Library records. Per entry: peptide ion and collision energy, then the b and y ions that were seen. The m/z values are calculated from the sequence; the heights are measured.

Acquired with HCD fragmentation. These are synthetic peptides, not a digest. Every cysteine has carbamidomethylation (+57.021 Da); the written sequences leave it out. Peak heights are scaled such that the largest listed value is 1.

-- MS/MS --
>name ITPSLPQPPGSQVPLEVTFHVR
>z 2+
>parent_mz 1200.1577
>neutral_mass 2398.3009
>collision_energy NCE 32
"idx","ProductMz","rel. int.","Ion"
"1","175.119","0.03","y1"
"2","215.139","0.03","b2"
"3","274.187","0.01","y2"
"4","399.224","0.03","b4"
"5","411.246","0.03","y3"
"6","512.308","0.04","b5"
"7","558.315","0.01","y4"
"8","659.362","0.04","y5"
"9","737.419","0.03","b7"
"10","758.431","0.04","y6"
"11","783.425","0.03","y14++"
"12","831.952","1.00","y15++"
"13","887.473","0.04","y7"
"14","944.507","0.13","y17++"
"15","1001.049","0.02","y18++"
"16","1093.092","0.06","y20++"
"17","1097.610","0.21","y9"
"18","1196.679","0.03","y10"
"19","1324.737","0.02","y11"
"20","1411.769","0.02","y12"
"21","1468.791","0.03","y13"
"22","1565.844","0.08","y14"
"23","1662.896","0.28","y15"
"24","1790.955","0.01","y16"
"25","1888.008","0.15","y17"

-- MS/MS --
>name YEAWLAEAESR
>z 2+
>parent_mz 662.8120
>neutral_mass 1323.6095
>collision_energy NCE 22
"idx","ProductMz","rel. int.","Ion"
"1","175.119","0.01","y1"
"2","262.151","0.06","y2"
"3","293.113","0.49","b2"
"4","364.150","0.37","b3"
"5","388.201","0.01","y7++"
"6","391.194","0.05","y3"
"7","462.231","0.13","y4"
"8","481.241","0.03","y8++"
"9","516.759","0.07","y9++"
"10","550.230","0.18","b4"
"11","581.280","0.01","y10++"
"12","591.273","0.22","y5"
"13","662.310","0.90","y6"
"14","663.314","1.00","b5"
"15","734.351","0.07","b6"
"16","775.394","0.59","y7"
"17","863.393","0.03","b7"
"18","934.430","0.02","b8"
"19","961.474","0.29","y8"
"20","1032.511","0.49","y9"
"21","1063.473","0.01","b9"
"22","1150.505","0.01","b10"
"23","1161.553","0.03","y10"

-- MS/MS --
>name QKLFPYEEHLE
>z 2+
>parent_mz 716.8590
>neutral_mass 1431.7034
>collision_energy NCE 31
"idx","ProductMz","rel. int.","Ion"
"1","148.060","0.03","y1"
"2","257.161","0.12","b2"
"3","261.145","0.07","y2"
"4","370.245","0.30","b3"
"5","398.203","0.29","y3"
"6","458.706","0.05","y7++"
"7","517.313","0.08","b4"
"8","527.246","0.10","y4"
"9","532.240","0.02","y8++"
"10","586.790","0.03","b9++"
"11","643.332","0.02","b10++"
"12","652.830","0.03","y10++"
"13","819.352","0.08","y6"
"14","916.405","1.00","y7"
"15","1035.515","0.03","b8"
"16","1063.473","0.29","y8"
"17","1176.557","0.18","y9"